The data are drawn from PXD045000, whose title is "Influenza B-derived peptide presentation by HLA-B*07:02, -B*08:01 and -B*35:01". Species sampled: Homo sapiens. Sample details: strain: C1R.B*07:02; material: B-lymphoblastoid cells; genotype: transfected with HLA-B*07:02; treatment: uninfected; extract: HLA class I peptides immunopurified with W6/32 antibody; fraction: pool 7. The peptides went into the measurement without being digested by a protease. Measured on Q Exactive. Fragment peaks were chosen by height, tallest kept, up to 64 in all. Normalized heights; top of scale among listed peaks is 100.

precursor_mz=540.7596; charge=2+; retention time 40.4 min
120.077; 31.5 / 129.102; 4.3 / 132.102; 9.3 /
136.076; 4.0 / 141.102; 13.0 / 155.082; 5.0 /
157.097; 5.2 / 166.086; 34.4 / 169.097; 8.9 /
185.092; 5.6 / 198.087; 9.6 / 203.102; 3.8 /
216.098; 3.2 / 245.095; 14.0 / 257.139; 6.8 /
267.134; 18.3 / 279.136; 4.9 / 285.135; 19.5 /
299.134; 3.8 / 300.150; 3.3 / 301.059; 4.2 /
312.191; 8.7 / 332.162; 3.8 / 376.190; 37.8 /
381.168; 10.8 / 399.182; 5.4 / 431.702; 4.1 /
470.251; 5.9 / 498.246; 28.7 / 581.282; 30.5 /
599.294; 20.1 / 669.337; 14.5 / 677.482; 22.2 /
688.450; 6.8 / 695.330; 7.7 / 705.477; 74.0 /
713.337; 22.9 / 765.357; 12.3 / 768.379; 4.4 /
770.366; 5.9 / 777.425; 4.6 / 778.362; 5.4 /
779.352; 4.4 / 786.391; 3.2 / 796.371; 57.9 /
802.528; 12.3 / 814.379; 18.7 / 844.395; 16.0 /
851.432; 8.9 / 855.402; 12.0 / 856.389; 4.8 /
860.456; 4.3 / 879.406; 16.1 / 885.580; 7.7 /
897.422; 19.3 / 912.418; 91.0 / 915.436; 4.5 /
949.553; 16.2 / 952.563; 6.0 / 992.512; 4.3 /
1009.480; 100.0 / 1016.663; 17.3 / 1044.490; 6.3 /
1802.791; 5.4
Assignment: HFNVTNTTF
Probability correct: 99%
Mods: none
Precursor error: +1.0 ppm
Intensity explained: 27%
Source protein: Protein ENL (MLLT1, Q03111)
Residues: 527-535
Precursor neutral mass: 1079.505 Da
Peak identities: y1 = 166.086, y2 = 267.134, b2 = 285.135, b3 = 399.182, b4 = 498.246, b5 = 599.294, b5^2+ = 300.150, b6 = 713.337, b7 = 814.379, b8 = 915.436, y7-NH3 = 779.352, b3-H2O = 381.168, b5-H2O = 581.282, b6-H2O = 695.330, b8-H2O = 897.422, a2 = 257.139, a4 = 470.251, a7 = 786.391